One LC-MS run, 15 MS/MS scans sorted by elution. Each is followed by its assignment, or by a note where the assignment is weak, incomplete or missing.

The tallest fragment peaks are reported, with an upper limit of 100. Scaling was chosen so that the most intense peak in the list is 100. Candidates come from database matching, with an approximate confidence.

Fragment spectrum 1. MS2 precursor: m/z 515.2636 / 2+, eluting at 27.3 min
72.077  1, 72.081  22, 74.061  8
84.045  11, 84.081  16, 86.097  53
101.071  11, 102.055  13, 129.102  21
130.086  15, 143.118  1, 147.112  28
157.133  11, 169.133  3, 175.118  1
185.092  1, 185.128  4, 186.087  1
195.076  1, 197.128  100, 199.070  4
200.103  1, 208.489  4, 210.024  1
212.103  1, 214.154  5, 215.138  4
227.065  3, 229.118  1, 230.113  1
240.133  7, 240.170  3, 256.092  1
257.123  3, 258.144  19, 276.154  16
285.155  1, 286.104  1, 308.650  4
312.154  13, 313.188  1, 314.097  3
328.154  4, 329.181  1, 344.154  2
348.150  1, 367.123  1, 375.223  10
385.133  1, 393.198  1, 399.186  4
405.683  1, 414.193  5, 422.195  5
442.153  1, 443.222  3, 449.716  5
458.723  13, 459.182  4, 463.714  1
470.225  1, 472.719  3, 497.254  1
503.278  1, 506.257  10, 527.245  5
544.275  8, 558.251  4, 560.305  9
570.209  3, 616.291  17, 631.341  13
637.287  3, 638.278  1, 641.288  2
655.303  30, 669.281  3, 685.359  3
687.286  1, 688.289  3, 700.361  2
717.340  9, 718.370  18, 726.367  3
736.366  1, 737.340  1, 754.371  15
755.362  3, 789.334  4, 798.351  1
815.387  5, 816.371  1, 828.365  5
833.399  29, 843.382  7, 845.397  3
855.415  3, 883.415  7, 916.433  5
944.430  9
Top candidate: LAQTPD[Carbamidomethyl]EAK
Probability: 55%
Not ruled out: anything else (confidence 45%)
Observed mass: 1028.513 Da
Peak assignments: imm. T = 74.061 | imm. E-H2O = 84.045 | imm. K-NH3 = 84.081 | imm. L/I = 86.097 | imm. Q = 101.071 | imm. E = 102.055 | y1-H2O = 129.102 | y1-NH3 = 130.086 | y1 = 147.112 | a2 = 157.133 | b2 = 185.128 | y5(2+) = 308.650 | b3 = 313.188 | y3-H2O = 329.181 | y7-H2O(2+) = 414.193 | y8-H2O(2+) = 449.716 | y8(2+) = 458.723 | precursor-H2O(2+) = 506.257 | y5 = 616.291 | y6 = 717.340 | y7-NH3 = 828.365 | y7 = 845.397 | a8 = 855.415 | b8 = 883.415 | y8 = 916.433

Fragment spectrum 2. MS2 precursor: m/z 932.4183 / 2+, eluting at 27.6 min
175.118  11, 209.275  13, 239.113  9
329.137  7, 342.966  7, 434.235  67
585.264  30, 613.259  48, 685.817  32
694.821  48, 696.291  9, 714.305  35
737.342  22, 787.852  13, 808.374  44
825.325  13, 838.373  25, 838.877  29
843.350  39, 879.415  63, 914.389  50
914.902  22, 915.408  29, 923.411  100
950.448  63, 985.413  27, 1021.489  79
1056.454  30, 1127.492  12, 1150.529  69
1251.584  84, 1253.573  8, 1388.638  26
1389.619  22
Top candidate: STTGEHTEAAAATSDSTAR
Probability: 99%
Theoretical neutral mass: 1862.8242 Da
Error: -1.2 ppm
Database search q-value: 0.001
Observed mass: 1862.822 Da
Specificity: one end was not made by the enzyme
Peak assignments: y1 = 175.118 | HT internal = 239.113 | y4 = 434.235 | a6 = 585.264 | b6 = 613.259 | y14-H2O(2+) = 685.817 | y14(2+) = 694.821 | b7-H2O = 696.291 | b7 = 714.305 | y7 = 737.342 | y16(2+) = 787.852 | y8 = 808.374 | b8-H2O = 825.325 | y17(2+) = 838.373 | y17(2+) M+1 = 838.877 | b8 = 843.350 | y9 = 879.415 | b9 = 914.389 | precursor-H2O(2+) = 923.411 | y10 = 950.448 | b10 = 985.413 | y11 = 1021.489 | b11 = 1056.454 | b12 = 1127.492 | y12 = 1150.529 | y13 = 1251.584 | y14 = 1388.638

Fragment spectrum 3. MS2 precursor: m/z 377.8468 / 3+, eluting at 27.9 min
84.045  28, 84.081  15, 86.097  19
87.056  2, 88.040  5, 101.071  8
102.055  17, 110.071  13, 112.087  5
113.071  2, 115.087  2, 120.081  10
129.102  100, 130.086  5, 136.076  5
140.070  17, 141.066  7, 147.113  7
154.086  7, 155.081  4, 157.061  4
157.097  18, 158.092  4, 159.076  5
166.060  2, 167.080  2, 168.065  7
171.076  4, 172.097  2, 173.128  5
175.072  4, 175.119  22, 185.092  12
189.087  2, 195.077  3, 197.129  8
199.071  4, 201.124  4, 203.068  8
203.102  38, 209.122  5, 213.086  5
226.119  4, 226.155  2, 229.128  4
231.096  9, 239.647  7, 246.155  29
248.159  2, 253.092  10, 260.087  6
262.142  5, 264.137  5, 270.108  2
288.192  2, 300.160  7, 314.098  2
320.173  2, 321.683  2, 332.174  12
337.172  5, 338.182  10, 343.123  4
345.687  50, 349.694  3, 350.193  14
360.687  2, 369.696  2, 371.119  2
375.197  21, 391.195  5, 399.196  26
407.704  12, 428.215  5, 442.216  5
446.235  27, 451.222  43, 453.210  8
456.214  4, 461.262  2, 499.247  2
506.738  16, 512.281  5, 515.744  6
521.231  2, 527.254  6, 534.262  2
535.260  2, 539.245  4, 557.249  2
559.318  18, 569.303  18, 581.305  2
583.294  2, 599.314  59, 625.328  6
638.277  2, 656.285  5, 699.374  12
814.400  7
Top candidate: TESDPQLE[Carbamidomethyl]R
Probability: 45%
Not ruled out: TESD[Carbamidomethyl]PQLER (confidence 5%); anything else (confidence 50%)
Observed mass: 1130.519 Da
Peak assignments (first sequence): imm. E-H2O = 84.045 | imm. L/I = 86.097 | imm. D = 88.040 | imm. Q = 101.071 | imm. E = 102.055 | imm. R-NH3 = 112.087 | y1-NH3 = 158.092 | y1 = 175.119 | a2 = 203.102 | b2-H2O = 213.086 | y3-NH3(2+) = 229.128 | b2 = 231.096 | y5(2+) = 350.193 | y6-NH3(2+) = 399.196 | y6(2+) = 407.704 | QLE[Carbamidomethyl] internal = 428.215 | y7-H2O(2+) = 442.216 | y7(2+) = 451.222 | y8-H2O(2+) = 506.738 | y8(2+) = 515.744 | y5 = 699.374 | y6 = 814.400

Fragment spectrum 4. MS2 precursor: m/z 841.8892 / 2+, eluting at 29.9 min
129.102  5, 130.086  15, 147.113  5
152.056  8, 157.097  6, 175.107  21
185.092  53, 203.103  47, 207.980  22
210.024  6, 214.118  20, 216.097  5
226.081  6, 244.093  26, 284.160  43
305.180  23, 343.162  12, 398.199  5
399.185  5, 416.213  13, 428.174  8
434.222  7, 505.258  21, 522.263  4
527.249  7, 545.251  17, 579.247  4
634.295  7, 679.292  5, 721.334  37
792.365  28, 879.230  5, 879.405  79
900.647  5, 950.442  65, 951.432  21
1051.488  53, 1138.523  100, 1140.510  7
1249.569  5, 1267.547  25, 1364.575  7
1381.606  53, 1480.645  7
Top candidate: TTVNESTASASEAESAK
Probability: 99%
Theoretical neutral mass: 1681.7643 Da
Error: -0.2 ppm
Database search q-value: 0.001
Observed mass: 1681.764 Da
Specificity: one end was not made by the enzyme
Peak assignments: y1-H2O = 129.102 | y1-NH3 = 130.086 | y1 = 147.113 | a2 = 175.107 | b2-H2O = 185.092 | b2 = 203.103 | VN internal = 214.118 | NE-CO internal = 216.097 | NE-H2O internal = 226.081 | NE internal = 244.093 | b3-H2O = 284.160 | y3 = 305.180 | VNE internal = 343.162 | b4-H2O = 398.199 | b4-NH3 = 399.185 | b4 = 416.213 | y4 = 434.222 | y5 = 505.258 | b5-H2O = 527.249 | b5 = 545.251 | y6 = 634.295 | y7 = 721.334 | y8 = 792.365 | y9 = 879.405 | y10 = 950.442 | y11 = 1051.488 | y12 = 1138.523 | b13 = 1249.569 | y13 = 1267.547 | y14-NH3 = 1364.575 | y14 = 1381.606

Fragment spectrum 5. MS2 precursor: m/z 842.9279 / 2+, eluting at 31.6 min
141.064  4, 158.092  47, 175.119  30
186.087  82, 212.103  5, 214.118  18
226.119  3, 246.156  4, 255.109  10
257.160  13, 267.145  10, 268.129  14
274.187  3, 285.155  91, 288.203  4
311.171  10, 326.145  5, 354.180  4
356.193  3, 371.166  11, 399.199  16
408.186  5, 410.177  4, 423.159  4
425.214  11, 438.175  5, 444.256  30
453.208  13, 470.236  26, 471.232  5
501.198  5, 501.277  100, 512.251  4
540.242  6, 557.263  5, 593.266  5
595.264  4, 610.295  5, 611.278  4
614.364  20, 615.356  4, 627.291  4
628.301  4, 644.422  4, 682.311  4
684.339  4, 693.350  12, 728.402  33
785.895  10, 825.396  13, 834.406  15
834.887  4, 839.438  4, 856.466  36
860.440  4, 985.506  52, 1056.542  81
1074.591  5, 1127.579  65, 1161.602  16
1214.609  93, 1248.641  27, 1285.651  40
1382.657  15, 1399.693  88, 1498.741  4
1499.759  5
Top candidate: NAVNASAAEQNIGPTAR with an M+1 precursor
Probability: 99%
Theoretical neutral mass: 1682.8336 Da
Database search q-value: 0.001
Observed mass: 1683.841 Da (M+1 peak)
Peak assignments: a2 = 158.092 | y1 = 175.119 | b2 = 186.087 | VN internal = 214.118 | y2 = 246.156 | a3 = 257.160 | b3-H2O = 267.145 | b3-NH3 = 268.129 | b3 = 285.155 | QNI internal = 356.193 | b4 = 399.199 | y4 = 444.256 | b5-NH3 = 453.208 | b5 = 470.236 | y5 = 501.277 | b6-NH3 = 540.242 | b6 = 557.263 | b7-H2O = 610.295 | b7-NH3 = 611.278 | y6 = 614.364 | b7 = 628.301 | b8-NH3 = 682.311 | y7 = 728.402 | y8-NH3 = 839.438 | y8 = 856.466 | y9 = 985.506 | y10 = 1056.542 | y11 = 1127.579 | y12 = 1214.609 | y13 = 1285.651 | y14-NH3 = 1382.657 | y14 = 1399.693

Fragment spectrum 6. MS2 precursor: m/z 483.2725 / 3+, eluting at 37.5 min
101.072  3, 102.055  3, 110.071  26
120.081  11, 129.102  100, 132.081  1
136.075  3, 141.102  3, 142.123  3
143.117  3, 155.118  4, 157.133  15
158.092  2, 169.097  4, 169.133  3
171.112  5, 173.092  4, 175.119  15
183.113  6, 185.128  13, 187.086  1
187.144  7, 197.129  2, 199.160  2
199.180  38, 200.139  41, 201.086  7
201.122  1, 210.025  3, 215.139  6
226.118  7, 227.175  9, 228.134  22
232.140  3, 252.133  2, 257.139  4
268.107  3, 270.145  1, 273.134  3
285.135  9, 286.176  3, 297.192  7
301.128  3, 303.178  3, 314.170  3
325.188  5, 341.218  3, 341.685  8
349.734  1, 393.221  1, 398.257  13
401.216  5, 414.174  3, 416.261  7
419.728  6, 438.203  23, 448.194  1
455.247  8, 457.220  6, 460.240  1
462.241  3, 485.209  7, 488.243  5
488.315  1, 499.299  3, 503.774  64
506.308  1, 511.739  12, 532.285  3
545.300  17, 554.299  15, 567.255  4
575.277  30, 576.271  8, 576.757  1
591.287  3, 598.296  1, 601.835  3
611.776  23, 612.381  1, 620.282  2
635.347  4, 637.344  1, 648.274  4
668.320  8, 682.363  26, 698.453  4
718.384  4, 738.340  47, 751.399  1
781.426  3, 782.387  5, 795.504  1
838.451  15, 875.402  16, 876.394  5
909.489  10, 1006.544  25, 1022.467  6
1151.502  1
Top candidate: [Carbamidomethyl]-VALTPAGVHELAGR
Probability: 65%
Not ruled out: anything else (confidence 35%)
Observed mass: 1446.796 Da
Peak assignments: imm. E = 102.055 | imm. H = 110.071 | a1 = 129.102 | PA-CO internal = 141.102 | AL-CO internal = 157.133 | y1-NH3 = 158.092 | PA internal = 169.097 | y1 = 175.119 | AL internal = 185.128 | LT-CO internal = 187.144 | LT-H2O internal = 197.129 | a2 = 200.139 | LT internal = 215.139 | PAG internal = 226.118 | b2 = 228.134 | y2 = 232.140 | TPA-H2O internal = 252.133 | TPA internal = 270.145 | ALT internal = 286.176 | y3 = 303.178 | ELA internal = 314.170 | PAGV internal = 325.188 | b3 = 341.218 | y6(2+) = 341.685 | y4 = 416.261 | y8(2+) = 419.728 | y9(2+) = 455.247 | y10(2+) = 503.774 | y5 = 545.300 | y11(2+) = 554.299 | PAGVHE internal = 591.287 | y12-H2O(2+) = 601.835 | b13(2+) = 637.344 | y6 = 682.363 | y7 = 781.426 | y8 = 838.451 | y9 = 909.489 | y10 = 1006.544

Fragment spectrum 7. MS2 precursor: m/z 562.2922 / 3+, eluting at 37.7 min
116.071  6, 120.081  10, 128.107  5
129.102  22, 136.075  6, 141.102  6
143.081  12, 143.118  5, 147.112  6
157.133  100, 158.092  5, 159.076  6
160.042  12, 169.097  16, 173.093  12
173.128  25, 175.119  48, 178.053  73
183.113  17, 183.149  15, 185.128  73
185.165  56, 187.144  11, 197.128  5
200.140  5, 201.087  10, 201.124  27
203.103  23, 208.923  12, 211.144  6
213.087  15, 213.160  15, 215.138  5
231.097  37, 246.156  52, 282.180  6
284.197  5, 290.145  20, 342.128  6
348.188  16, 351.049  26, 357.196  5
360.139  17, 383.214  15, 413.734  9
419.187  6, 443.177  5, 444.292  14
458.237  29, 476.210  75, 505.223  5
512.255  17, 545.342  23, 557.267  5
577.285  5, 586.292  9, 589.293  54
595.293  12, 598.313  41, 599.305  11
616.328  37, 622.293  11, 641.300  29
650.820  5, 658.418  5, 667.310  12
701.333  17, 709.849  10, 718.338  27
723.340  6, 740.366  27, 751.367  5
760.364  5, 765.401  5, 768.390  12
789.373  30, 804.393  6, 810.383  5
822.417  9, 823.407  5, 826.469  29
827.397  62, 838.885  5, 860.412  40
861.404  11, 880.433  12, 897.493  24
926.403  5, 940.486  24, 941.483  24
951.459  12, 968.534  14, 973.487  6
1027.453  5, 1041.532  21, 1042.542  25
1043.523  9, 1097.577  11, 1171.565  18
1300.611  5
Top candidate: ALVTEETLSVEEHAR with an M+1 precursor
Probability: 99%
Theoretical neutral mass: 1682.8475 Da
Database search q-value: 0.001
Observed mass: 1683.855 Da (M+1 peak)
Peak assignments: a2 = 157.133 | y1-NH3 = 158.092 | y1 = 175.119 | b2 = 185.128 | y2 = 246.156 | b3 = 284.197 | TEE-H2O internal = 342.128 | TEE internal = 360.139 | y3 = 383.214 | y4 = 512.255 | y5 = 641.300 | y6-NH3 = 723.340 | y6 = 740.366 | y7 = 827.397 | y8 = 940.486 | y8 M+1 = 941.483 | y9 = 1041.532 | y9 M+1 = 1042.542

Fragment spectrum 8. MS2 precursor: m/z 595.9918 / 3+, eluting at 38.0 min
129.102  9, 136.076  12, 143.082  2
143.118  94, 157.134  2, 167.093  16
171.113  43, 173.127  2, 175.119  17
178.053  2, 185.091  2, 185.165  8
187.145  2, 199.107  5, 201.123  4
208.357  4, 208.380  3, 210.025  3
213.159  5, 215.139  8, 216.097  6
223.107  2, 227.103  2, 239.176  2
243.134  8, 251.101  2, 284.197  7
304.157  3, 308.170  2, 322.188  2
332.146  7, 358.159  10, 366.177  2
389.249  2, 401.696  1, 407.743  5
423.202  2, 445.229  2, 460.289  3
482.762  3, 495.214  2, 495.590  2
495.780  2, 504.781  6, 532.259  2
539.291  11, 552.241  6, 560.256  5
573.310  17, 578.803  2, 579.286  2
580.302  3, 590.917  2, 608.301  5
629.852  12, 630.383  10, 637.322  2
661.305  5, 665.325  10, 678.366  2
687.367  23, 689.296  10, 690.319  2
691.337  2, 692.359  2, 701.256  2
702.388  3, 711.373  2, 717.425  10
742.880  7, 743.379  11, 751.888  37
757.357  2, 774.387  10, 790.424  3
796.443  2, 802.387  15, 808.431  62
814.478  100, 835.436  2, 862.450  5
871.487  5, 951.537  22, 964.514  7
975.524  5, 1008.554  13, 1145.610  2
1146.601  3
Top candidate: AVLEDIHH[Carbamidomethyl]PSGLALTR
Probability: 60%
Not ruled out: AVLEDIH[Carbamidomethyl]HPSGLALTR (confidence 15%); anything else (confidence 25%)
Observed mass: 1784.954 Da
Peak assignments (first sequence): a2 = 143.118 | b2 = 171.113 | y1 = 175.119 | PS internal = 185.091 | VL-CO internal = 185.165 | LT-CO internal = 187.145 | VL internal = 213.159 | LT internal = 215.139 | LE internal = 243.134 | b3 = 284.197 | HH[Carbamidomethyl] internal = 332.146 | LED internal = 358.159 | DIH internal = 366.177 | y3 = 389.249 | y8(2+) = 407.743 | IHH[Carbamidomethyl] internal = 445.229 | y4 = 460.289 | y9-H2O(2+) = 495.780 | y9(2+) = 504.781 | y14(3+) = 539.291 | DIHH[Carbamidomethyl] internal = 560.256 | y10(2+) = 573.310 | y11(2+) = 629.852 | y12-H2O(2+) = 678.366 | y12(2+) = 687.367 | y7 = 717.425 | y13-H2O(2+) = 742.880 | y13-NH3(2+) = 743.379 | y13(2+) = 751.888 | y14(2+) = 808.431 | y8 = 814.478 | y9 = 1008.554 | y10 = 1145.610

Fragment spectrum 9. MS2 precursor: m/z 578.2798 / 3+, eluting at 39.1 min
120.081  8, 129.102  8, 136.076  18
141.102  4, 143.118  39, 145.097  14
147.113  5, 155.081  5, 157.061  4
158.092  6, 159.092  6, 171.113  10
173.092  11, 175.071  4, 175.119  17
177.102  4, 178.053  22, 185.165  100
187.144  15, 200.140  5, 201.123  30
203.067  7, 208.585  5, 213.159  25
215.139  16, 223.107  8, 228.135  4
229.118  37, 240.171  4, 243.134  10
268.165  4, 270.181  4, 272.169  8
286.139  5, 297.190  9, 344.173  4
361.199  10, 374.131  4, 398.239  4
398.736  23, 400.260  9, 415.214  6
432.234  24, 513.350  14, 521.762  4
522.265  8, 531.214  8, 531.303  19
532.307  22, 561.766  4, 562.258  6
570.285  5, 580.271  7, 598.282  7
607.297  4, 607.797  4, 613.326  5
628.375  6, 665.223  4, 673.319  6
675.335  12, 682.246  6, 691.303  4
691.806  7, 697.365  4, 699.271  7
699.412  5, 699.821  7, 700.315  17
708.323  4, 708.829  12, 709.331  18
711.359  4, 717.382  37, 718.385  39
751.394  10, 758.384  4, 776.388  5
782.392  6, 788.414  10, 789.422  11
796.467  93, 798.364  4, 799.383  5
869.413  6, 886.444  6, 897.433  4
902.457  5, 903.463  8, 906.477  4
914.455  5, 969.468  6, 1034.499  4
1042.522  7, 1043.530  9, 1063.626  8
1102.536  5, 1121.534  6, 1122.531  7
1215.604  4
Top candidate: [Carbamidomethyl]-IVSDGNGMNAWVAWR
Probability: 55%
Not ruled out: IVSD[Carbamidomethyl]GNGMNAWVAWR (confidence 15%); anything else (confidence 30%)
Observed mass: 1731.818 Da
Peak assignments (first sequence): a1 = 143.118 | y1-NH3 = 158.092 | imm. W = 159.092 | b1 = 171.113 | y1 = 175.119 | b2 = 270.181 | y2-NH3 = 344.173 | y2 = 361.199 | y3 = 432.234 | y4 = 531.303 | y5 = 717.382 | y6 = 788.414 | y7 = 902.457

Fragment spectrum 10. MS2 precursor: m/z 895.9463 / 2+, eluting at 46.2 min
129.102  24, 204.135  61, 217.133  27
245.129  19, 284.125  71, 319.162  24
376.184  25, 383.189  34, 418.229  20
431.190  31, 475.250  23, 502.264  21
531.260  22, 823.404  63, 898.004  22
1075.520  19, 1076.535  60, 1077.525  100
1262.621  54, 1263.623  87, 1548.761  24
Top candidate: FPGEVSVSDEGIVVD[Carbamidomethyl]GK
Probability: 15%
Not ruled out: FPGEVSVSD[Carbamidomethyl]EGIVVDGK (confidence 15%); FPGEVSVSDE[Carbamidomethyl]GIVVDGK (confidence 10%); anything else (confidence 60%)
Observed mass: 1789.878 Da
Peak assignments (first sequence): y1-H2O = 129.102 | y2 = 204.135 | a2 = 217.133 | b2 = 245.129 | PGE internal = 284.125 | y3 = 376.184 | b4 = 431.190 | y4 = 475.250 | y10 = 1075.520

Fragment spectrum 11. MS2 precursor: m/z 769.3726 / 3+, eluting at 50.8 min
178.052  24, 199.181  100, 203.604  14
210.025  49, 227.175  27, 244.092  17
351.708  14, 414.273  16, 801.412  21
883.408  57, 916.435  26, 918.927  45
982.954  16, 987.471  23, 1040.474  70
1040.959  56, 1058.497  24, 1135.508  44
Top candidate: LLDQAASVADELAADSADNPAVK with a sodium ion in place of a proton (+21.982 Da) (unlocalised)
Probability: 40%
Not ruled out: anything else (confidence 60%)
Observed mass: 2305.096 Da
Peak assignments: a2 = 199.181 | b2 = 227.175 | DQ internal = 244.092 | y4 = 414.273 | y8 = 801.412 | y18(2+) = 883.408 | y9 = 916.435 | y19(2+) = 918.927 | y20(2+) = 982.954 | y10 = 987.471 | y21(2+) = 1040.474 | y11 = 1058.497 | b11 = 1135.508

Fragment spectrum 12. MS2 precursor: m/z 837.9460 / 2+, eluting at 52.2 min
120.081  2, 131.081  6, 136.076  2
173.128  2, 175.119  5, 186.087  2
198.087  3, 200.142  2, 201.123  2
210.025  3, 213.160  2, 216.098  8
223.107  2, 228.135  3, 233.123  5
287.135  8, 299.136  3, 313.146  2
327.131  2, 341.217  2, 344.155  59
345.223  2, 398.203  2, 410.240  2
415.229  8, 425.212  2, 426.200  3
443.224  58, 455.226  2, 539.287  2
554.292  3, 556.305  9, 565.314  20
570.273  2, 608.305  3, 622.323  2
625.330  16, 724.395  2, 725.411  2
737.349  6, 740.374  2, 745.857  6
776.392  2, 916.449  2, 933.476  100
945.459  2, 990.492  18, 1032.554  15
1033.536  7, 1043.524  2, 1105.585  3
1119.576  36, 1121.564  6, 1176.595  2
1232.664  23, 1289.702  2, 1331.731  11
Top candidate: [Carbamidomethyl]-TGQVLSVPVGDGYLGR
Probability: 70%
Not ruled out: anything else (confidence 30%)
Observed mass: 1673.877 Da
Peak assignments: a1 = 131.081 | imm. Y = 136.076 | LS-CO internal = 173.128 | y1 = 175.119 | GQ internal = 186.087 | b2-H2O = 198.087 | LS internal = 201.123 | VL internal = 213.160 | b2 = 216.098 | QV internal = 228.135 | b3-NH3 = 327.131 | QVL internal = 341.217 | b3 = 344.155 | y3 = 345.223 | a4 = 415.229 | b4-H2O = 425.212 | b4-NH3 = 426.200 | b4 = 443.224 | b5-NH3 = 539.287 | b5 = 556.305 | y5 = 565.314 | b6-H2O = 625.330 | b7-H2O = 724.395 | y7 = 737.349 | y9-NH3 = 916.449 | y9 = 933.476 | y10 = 1032.554 | y11 = 1119.576 | y12 = 1232.664 | y13 = 1331.731

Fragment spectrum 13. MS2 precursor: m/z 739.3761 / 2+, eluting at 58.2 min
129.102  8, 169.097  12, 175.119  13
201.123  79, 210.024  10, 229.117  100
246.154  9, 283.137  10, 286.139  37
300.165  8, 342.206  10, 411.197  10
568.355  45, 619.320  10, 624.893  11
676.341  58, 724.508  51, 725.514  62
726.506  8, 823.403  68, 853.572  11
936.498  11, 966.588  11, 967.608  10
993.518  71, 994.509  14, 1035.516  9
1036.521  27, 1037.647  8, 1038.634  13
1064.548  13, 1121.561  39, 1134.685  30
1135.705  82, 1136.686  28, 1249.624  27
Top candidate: DIGAGAGLFGPFEAR
Probability: 99%
Theoretical neutral mass: 1476.7361 Da
Error: +1.0 ppm
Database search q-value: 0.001
Observed mass: 1476.738 Da
Specificity: one end was not made by the enzyme
Peak assignments: y1 = 175.119 | a2 = 201.123 | b2 = 229.117 | y2 = 246.154 | b3 = 286.139 | y5 = 619.320 | y6 = 676.341 | y7 = 823.403 | y8 = 936.498 | y9 = 993.518 | y10 = 1064.548 | y11 = 1121.561 | y13 = 1249.624

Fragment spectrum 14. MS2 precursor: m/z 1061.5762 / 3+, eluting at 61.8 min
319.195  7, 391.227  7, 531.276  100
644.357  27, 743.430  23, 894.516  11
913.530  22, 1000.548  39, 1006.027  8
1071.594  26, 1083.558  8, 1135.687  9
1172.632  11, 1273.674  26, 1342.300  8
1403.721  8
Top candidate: IKPLEDKIVVQTSEAEETTASGLVIPDTAK
Probability: 90%
Theoretical neutral mass: 3181.6970 Da
Error: +3.1 ppm
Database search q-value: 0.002
Observed mass: 3181.707 Da
Specificity: one end was not made by the enzyme
Peak assignments: y3 = 319.195 | y5 = 531.276 | y6 = 644.357 | y7 = 743.430 | y9 = 913.530 | y10 = 1000.548 | b18(2+) = 1006.027 | y11 = 1071.594 | b20-NH3(2+) = 1083.558 | b10 = 1135.687 | y12 = 1172.632 | y13 = 1273.674

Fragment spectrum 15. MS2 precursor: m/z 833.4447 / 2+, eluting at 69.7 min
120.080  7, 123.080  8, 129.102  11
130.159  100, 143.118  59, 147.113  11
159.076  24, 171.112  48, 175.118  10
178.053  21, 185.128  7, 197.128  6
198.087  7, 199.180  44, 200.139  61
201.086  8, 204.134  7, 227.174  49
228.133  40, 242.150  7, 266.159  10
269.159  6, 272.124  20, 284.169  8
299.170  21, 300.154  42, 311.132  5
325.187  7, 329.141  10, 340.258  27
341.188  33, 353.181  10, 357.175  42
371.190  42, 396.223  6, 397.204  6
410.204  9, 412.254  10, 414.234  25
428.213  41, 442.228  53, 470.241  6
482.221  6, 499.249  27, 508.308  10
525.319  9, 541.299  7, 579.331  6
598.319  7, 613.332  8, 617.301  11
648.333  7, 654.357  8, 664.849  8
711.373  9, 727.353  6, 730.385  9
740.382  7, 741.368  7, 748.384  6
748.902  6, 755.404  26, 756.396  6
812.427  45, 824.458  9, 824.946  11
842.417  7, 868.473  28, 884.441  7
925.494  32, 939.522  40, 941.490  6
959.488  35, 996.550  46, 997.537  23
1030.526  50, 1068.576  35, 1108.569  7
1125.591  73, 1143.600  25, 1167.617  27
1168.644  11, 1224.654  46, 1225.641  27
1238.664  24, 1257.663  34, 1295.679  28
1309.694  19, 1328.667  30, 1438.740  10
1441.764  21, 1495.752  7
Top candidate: GIE[Carbamidomethyl]AAVEAITEQLHK
Probability: 35%
Not ruled out: GIEAAVE[Carbamidomethyl]AITEQLHK (confidence 15%); [Carbamidomethyl]-GIEAAVEAITEQLHK (confidence 10%); GIEAAVEAITE[Carbamidomethyl]QLHK (confidence 10%); anything else (confidence 30%)
Observed mass: 1664.875 Da
Peak assignments (first sequence): y1-H2O = 129.102 | a2 = 143.118 | y1 = 147.113 | b2 = 171.112 | AAV internal = 242.150 | y2-H2O = 266.159 | y2 = 284.169 | AVE internal = 300.154 | E[Carbamidomethyl]AA-H2O internal = 311.132 | E[Carbamidomethyl]AA internal = 329.141 | IE[Carbamidomethyl]A-H2O internal = 353.181 | b3 = 357.175 | IE[Carbamidomethyl]A internal = 371.190 | b4-H2O = 410.204 | b4 = 428.213 | IE[Carbamidomethyl]AA internal = 442.228 | b5 = 499.249 | y4 = 525.319 | b6 = 598.319 | y5 = 654.357 | b7 = 727.353 | y13(2+) = 748.384 | y6 = 755.404 | precursor-NH3(2+) = 824.946 | y7 = 868.473 | y8 = 939.522 | y9 = 1068.576 | y10 = 1167.617 | y11 = 1238.664 | y12 = 1309.694 | y13 = 1495.752

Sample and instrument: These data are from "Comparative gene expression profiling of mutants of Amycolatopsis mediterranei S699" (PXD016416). Organism of origin: Amycolatopsis mediterranei S699. Recorded for this sample: material: cells. Cleaved with trypsin. These spectra were measured on Q Exactive.